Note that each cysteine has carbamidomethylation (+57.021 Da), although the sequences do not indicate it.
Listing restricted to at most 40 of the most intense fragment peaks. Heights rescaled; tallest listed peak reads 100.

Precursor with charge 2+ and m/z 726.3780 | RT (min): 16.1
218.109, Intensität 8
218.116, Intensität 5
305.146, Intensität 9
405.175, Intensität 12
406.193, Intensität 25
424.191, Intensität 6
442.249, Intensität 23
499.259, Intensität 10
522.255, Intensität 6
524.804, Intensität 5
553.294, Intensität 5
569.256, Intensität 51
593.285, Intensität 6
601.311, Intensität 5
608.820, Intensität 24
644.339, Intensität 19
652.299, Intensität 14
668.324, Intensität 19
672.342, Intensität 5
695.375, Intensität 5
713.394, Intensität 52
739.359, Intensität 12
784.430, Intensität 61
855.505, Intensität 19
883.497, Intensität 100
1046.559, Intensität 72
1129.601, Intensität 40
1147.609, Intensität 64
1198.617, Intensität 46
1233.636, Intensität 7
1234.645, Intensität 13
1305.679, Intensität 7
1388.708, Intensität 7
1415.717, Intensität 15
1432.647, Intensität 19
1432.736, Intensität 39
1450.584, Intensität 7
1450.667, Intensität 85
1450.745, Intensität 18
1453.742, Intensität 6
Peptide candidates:
- RNDITLAVYTSAQ	0.99
PTMs: none; Elemental formula: C62H102N18O22; Monoisotopic mass: 1450.7416 Da; Precursor mass error: -0.1 ppm; Bond coverage: 8 of 12; Protein: Protein EGO2 (EGO2, Q3E830); Protein positions: 63-75; Taxon: Saccharomyces cerevisiae; Measured neutral mass: 1450.741 Da; Residues whose order the peaks leave open: R1-I4, T5-L6
Peak annotations:
  218.116 y2+
  305.146 y3+
  406.193 y4+
  442.249 b8++
  499.259 b4+
  569.256 y5+
  608.820 b11-H2O++
  644.339 b12-H2O++
  668.324 y6+
  695.375 b6-H2O+
  713.394 b6+
  739.359 y7+
  784.430 b7+
  855.505 a8+
  883.497 b8+
  1046.559 b9+
  1129.601 b10-H2O+
  1147.609 b10+
  1234.645 b11+
  1305.679 b12+

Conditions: organism=Saccharomyces cerevisiae. Experimental condition: strain: BY4741; material: isolated vacuoles; genotype: vps35 deletion; time: stationary phase. Proteolysis: trypsin. Source instrument: timsTOF Pro.